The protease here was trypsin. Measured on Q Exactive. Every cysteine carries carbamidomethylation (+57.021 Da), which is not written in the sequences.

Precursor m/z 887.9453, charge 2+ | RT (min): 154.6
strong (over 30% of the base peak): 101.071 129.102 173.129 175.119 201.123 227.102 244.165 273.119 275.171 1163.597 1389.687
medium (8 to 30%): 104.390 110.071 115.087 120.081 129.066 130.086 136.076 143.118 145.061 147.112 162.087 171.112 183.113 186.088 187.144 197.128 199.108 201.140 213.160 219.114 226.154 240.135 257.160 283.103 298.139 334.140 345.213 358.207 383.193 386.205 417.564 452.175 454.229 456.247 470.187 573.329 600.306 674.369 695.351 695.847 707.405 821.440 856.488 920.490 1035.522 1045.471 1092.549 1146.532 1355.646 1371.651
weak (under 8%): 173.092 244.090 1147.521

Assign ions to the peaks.
y1 +K	147.112
y2 +P	244.165
y3 +T	345.213
y5 +VE	573.329
y6 +T	674.369
y7 +F	821.440
y9 +DV	1035.522
y10 +G	1092.549
y11 +A	1163.597
y13 +PE	1389.687
y13++	695.351
b2 +LS	201.123
b4 +GQ	386.205
y1-H2O	129.102
y1-NH3	130.086
y2-H2O	226.154
y4-H2O	456.247
b2-H2O	183.113
b3-H2O	240.135
a2	173.129
a4	358.207
int AG	129.066
int SG	145.061
int TP-CO	171.112
int GQ	186.088
int TP	199.108
int PE	227.102
int AGD	244.090
int SGQ	273.119
int PEA	298.139
int PEAGD	470.187
immonium Q	101.071
immonium F	120.081
y13++ M+1	695.847

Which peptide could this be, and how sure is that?
LSGQPEAGDVFTVETPK (prob. 0.99)

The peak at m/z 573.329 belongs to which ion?
Peak m/z 573.329 -> y5: the last 5 residues (VETPK), charge 1+.

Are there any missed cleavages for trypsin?
Missed sites: 0.

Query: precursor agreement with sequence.
The computed m/z is 887.9465; the error is therefore -1.4 ppm.

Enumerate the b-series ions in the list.
b2 and b4.